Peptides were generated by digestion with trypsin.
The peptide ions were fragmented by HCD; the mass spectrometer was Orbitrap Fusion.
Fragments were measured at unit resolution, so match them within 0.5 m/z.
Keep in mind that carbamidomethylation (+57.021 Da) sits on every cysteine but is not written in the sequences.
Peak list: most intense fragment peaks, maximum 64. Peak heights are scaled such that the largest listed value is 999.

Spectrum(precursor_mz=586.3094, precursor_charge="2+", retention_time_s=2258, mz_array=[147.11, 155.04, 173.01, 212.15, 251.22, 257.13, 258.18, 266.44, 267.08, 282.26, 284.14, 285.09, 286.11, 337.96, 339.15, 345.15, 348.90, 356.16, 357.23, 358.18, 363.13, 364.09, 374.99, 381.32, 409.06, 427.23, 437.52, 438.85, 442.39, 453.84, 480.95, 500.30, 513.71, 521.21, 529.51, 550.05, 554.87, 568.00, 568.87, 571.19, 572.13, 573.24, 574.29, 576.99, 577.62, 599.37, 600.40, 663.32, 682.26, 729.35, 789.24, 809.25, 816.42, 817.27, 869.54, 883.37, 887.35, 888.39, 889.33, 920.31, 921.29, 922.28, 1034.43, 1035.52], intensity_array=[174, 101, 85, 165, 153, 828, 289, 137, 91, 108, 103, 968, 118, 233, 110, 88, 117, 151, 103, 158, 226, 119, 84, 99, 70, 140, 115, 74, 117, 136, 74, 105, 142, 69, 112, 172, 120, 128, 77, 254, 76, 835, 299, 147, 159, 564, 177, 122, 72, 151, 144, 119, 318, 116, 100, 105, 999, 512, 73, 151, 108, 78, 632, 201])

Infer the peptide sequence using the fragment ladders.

Converting the precursor at m/z 586.3094 (2+) to neutral mass gives 1170.604 Da.

From a start of water plus a proton (19.018), the y ions read from the C-terminal end:
y1 147.11: +128.09 = K/Q
y3 363.13: +216.02 = possibly D + T, or E + S (order not shown)
y5 573.24: +210.11 = possibly L/I + P (order not shown)
y(n) 729.35: +156.11 = possibly R, or G + V (order not shown)
y(n) 816.42: +87.07 = S
y(n) 887.35: +70.93 = A
y(n) 1034.43: +147.08 = F
Last y -> MH+ (whole peptide): 137.18 = H

The b ions, taken from the N-terminus, build up from a proton (1.007):
b2 285.09: +284.08 = possibly F + H, or H + M(+15.99), or K/Q + R (order not shown)
b3 356.16: +71.07 = A
b5 500.30: +144.14 = possibly G + S (order not shown)
b6 599.37: +99.07 = V
b8 809.25: +209.88 = possibly L/I + P (order not shown)
From the end of the b ladder to the whole peptide (MH+, less water): 344.35 = an unread stretch

b 500.30 plus y 729.35 differs from the neutral mass plus two protons by 57.03 = G

That gives HFASGV<gap 209.88><gap 216.02>(K/Q); these steps do not settle the rest.

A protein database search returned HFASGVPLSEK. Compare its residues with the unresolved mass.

PL accounts for the 209.88 gap (calc. 210.137).
SE accounts for the 216.02 gap (calc. 216.075).
Total: 1170.603 Da calculated, 1170.604 Da from the precursor.

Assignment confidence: firm, 99%
Fragment ions: y1 = 147.11, a2 = 257.13, b2-H2O = 267.08, b2 = 285.09, y3-H2O = 345.15, b3 = 356.16, y3 = 363.13, b5 = 500.30, y5 = 573.24, y5 M+1 = 574.29, b6 = 599.37, b6 M+1 = 600.40, y7 = 729.35, b8 = 809.25, y8 = 816.42, y8 M+1 = 817.27, y9 = 887.35, y9 M+1 = 888.39, y10 = 1034.43, y10 M+1 = 1035.52